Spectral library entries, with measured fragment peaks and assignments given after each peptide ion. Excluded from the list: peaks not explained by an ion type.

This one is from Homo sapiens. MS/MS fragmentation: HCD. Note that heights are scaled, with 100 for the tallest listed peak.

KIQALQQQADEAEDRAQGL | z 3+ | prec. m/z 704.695
101.071 29 immonium Q
132.102 22 y1
189.123 31 y2
200.102 8 int(QA)
212.139 10 b4-18^2
242.184 6 b2
245.076 14 int(DE)
257.124 23 int(QQ)
313.186 15 int(IQA)
316.114 9 int(ADE)
341.714 19 b6^2
370.244 31 b3
405.745 27 b7^2
441.280 22 b4
461.260 6 b8-17^2
469.773 20 b8^2
505.295 17 b9^2
544.321 7 y5
554.364 67 b5
562.799 7 b10^2
627.325 8 b11^2
659.344 38 y6
665.398 13 b6-17
682.423 62 b6
706.825 12 y13-18^2
770.845 6 y14-18^2
771.360 13 y7-17
788.387 73 y7
793.450 6 b7-17
810.480 39 b7
859.424 92 y8
862.929 8 b15^2
898.453 11 b16^2
938.542 21 b8
962.478 33 b17^2
970.448 9 y9-18
982.480 6 b18-17^2
988.466 47 y9
990.991 10 b18^2
1009.578 15 b9
1085.483 8 y10-18
1086.466 10 y10-17
1103.493 100 y10
1157.505 8 y11-17
1174.533 67 y11
1302.598 13 y12
How sure: 0.99